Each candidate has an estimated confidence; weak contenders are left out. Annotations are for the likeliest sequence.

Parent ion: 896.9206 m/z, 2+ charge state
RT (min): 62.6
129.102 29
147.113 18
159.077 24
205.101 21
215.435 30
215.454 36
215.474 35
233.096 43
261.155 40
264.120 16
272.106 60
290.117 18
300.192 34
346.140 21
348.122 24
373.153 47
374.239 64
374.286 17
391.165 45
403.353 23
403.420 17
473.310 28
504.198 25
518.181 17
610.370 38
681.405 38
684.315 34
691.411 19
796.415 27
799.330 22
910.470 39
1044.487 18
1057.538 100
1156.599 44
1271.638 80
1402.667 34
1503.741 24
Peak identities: y1 +K at 147.113 | y2 +N at 261.155 | y3 +L at 374.239 | y4 +V at 473.310 | y5 +H at 610.370 | y6 +A at 681.405 | y8 +ND at 910.470 | y9 +F at 1057.538 | y10 +V at 1156.599 | y11 +D at 1271.638 | y12 +M at 1402.667 | y13 +T at 1503.741 | b2 +GT at 159.077 | b3 +M at 290.117 | b4 +T at 391.165 | y1-18 at 129.102 | b3-18 at 272.106 | b4-18 at 373.153 | b5-18 at 504.198 | TM-28 internal at 205.101 | TM internal at 233.096 | TMD internal at 348.122
Candidates: {"GTMTMDVFNDAHVLNK": "99%"}
Matched intensity: 71%; Bonds covered: 13 of 15; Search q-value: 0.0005; Source protein: 26S proteasome regulatory subunit RPN1 (RPN1, P38764); Residues: 860-875; Species: Saccharomyces cerevisiae; Measured neutral mass: 1791.827 Da; Order taken from the database: G1-T2, N9-D10

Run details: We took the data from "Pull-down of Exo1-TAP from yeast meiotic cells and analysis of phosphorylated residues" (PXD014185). The sample was obtained from Saccharomyces cerevisiae. Recorded for this sample: strain: VBD2070; material: meiotic cells; genotype: ndt80 deletion, Exo1-TAP, inducible CDC5; treatment: CDC5 induction; time: 8 h 15 min in meiosis (1 h 15 min after CDC5 induction); medium: sporulation medium; extract: Exo1-TAP pull-down, excised gel band. enzyme=trypsin. Instrument and fragmentation method: Q Exactive HF-X, HCD.